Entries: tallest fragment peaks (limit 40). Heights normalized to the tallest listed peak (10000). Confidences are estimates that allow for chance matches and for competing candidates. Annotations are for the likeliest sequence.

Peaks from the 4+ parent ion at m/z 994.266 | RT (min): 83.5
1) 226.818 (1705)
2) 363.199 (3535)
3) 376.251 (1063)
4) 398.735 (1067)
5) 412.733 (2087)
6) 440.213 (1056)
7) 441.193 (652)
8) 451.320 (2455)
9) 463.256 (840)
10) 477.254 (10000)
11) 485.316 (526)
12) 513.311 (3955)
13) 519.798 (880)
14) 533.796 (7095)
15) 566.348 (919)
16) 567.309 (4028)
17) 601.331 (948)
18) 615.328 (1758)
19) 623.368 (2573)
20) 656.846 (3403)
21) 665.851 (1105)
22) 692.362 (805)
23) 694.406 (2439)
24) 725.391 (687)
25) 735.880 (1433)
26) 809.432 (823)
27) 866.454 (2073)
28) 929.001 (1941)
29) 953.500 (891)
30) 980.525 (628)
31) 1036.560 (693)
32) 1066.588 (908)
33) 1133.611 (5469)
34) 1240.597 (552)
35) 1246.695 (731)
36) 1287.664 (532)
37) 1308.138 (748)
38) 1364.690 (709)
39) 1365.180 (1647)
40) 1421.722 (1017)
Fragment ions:
363.20	b4²⁺
376.25	b1
412.73	b5²⁺
440.21	int PGLGD
451.32	y1
477.25	b6²⁺
485.32	a2
513.31	b2
533.80	b7²⁺
566.35	y2
567.31	y9²⁺
615.33	b8²⁺
623.37	y3
656.85	b9-H2O²⁺
665.85	b9²⁺
692.36	b10-H2O²⁺
694.41	y4
725.39	b4
735.88	b11-H2O²⁺
809.43	y5
866.45	y6
953.50	b6
1036.56	y8
1066.59	b7
1133.61	y9
1246.70	y10
1308.14	b21²⁺
1364.69	b22²⁺
1365.18	b22²⁺ isotope
Sequence: [+304.2071]-AHPDVELYTASIDQGLNEHGYIIPGLGDAGDK[+304.2071]
Certainty: 99%
Lower-ranked matches: none in contention
Modified residues: a TMTpro tag on the N-terminus and a TMTpro tag on K32; Intensity explained: 86%; Measured neutral mass: 3973.035 Da; Residues the ladder does not order: P3-D4, A10-Y21, G25-L26

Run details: Digestion protease: trypsin. Measurements were performed with Orbitrap Fusion Lumos as the instrument.